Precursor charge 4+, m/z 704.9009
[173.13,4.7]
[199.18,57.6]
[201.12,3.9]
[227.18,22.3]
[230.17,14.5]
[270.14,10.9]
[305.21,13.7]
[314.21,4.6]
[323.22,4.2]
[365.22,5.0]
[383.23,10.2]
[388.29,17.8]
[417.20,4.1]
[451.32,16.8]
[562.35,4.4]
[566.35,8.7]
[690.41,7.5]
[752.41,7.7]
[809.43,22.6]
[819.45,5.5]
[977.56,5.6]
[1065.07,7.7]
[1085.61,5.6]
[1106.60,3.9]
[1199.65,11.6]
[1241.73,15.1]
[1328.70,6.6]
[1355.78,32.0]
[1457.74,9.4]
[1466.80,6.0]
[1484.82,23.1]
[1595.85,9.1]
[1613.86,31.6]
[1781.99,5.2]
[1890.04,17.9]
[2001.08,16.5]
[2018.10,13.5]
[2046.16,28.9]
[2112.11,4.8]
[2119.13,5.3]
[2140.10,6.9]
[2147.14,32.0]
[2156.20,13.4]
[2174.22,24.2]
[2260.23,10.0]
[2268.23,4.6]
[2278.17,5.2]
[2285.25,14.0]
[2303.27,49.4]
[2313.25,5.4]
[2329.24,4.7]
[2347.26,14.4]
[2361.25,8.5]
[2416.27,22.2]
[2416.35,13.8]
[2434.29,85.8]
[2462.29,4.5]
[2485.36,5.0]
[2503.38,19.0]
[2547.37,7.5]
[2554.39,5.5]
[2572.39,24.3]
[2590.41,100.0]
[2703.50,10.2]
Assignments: 173.13 is internal-IS-CO; 199.18 is a(2)+; 201.12 is internal-IS; 227.18 is b(2)+; 305.21 is whole tag; 314.21 is b(3)+; 383.23 is b(4)-H2O+; 417.20 is internal-SSIE; 451.32 is y(1)+; 562.35 is internal-K[+304.2071]E; 566.35 is y(2)+; 690.41 is internal-EQK[+304.2071]; 752.41 is y(4)+; 809.43 is y(5)+; 819.45 is internal-EQK[+304.2071]E; 1241.73 is y(6)+; 1355.78 is y(7)+; 1466.80 is y(8)-H2O+; 1484.82 is y(8)+; 1595.85 is y(9)-H2O+; 1613.86 is y(9)+; 2046.16 is y(10)+; 2156.20 is y(11)-H2O+; 2174.22 is y(11)+; 2285.25 is y(12)-H2O+; 2303.27 is y(12)+; 2416.35 is y(13)+; 2485.36 is y(14)-H2O+; 2503.38 is y(14)+; 2572.39 is y(15)-H2O+; 2590.41 is y(15)+; 2703.50 is y(16)+
Candidates:
  IISSIEQK[+304.2071]EENK[+304.2071]GGEDK[+304.2071]: 0.99
Formula: C103[13C]21H209N25[15N]6O41
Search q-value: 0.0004
From protein: 14-3-3 protein epsilon (Ywhae, P62260)
Observed mass: 2815.574 Da

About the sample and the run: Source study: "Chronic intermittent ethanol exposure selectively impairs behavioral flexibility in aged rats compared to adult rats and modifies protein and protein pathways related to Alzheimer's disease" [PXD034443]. Material from Rattus norvegicus was analysed. Conditions of this sample: material: hippocampus; time: young adult (8 weeks old at start); tmt mix: ethanol gavage and water gavage rats; fraction: 23. Proteins were subjected to digestion with trypsin. Data acquired on Q Exactive HF.